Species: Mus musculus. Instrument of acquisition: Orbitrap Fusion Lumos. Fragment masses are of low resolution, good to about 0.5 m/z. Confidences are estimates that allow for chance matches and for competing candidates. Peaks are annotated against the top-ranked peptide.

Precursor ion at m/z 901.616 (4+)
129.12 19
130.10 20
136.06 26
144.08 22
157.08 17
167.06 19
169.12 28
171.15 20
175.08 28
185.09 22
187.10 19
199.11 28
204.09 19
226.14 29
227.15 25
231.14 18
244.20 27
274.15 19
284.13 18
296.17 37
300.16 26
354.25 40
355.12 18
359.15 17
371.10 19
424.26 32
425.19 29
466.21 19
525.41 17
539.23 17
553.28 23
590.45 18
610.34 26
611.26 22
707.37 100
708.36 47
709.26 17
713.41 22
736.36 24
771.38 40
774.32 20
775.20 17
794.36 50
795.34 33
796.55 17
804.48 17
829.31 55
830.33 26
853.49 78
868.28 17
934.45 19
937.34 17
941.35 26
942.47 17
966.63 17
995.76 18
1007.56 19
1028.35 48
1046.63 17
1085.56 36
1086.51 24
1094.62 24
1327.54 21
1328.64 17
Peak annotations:
707.37  y6
794.36  y7
1028.35  y9
708.36  y6 isotope
354.25  y6++
1085.56  y10
795.34  y7 isotope
226.14  b2-H2O
175.08  y1
244.20  b2
941.35  y8
610.34  y5
136.06  Imm-Y
1086.51  y10 isotope
736.36  y14++
553.28  y4
1327.54  b11
774.32  b6
466.21  y3
868.28  y16++
157.08  y1-H2O
942.47  y8 isotope
359.15  b3
1328.64  b11 isotope
937.34  b7
Candidate: NEDYHDYSSTDVSPEES[+79.9663]PSEGLGSFSPGSYQR, tentative or NEDYHDYSSTDVS[+79.9663]PEESPSEGLGSFSPGSYQR, doubtful or NEDYHDYSSTDVSPEESPS[+79.9663]EGLGSFSPGSYQR, doubtful
These differ only in where the modification sits.
Protein match: Proton-coupled amino acid transporter 1 (Slc36a1, Q8K4D3)
Organism: Mus musculus